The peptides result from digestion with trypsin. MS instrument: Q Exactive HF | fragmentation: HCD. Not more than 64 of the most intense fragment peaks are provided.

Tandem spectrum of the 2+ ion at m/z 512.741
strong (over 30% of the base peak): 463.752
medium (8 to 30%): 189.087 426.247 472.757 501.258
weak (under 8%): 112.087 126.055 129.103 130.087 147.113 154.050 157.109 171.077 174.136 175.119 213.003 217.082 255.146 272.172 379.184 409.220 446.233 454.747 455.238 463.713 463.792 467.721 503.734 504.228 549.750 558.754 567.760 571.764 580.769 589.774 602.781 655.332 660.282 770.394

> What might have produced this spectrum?
RQFS[Phospho]PGPR
Match confidence: 0.99
Other possibilities: none close

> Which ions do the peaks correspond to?
mz,ion
463.752,prec-H3PO4++
426.247,y4
501.258,b4-H3PO4
272.172,y2
112.087,imm(R-NH3)
655.332,b6-H3PO4
157.109,y1-H2O
175.119,y1
255.146,y2-NH3
770.394,y7-H3PO4
503.734,prec-H2O++
409.220,y4-NH3
504.228,prec-NH3++

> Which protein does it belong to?
Neurobeachin (NBEA, Q8NFP9), residues 1318 to 1325.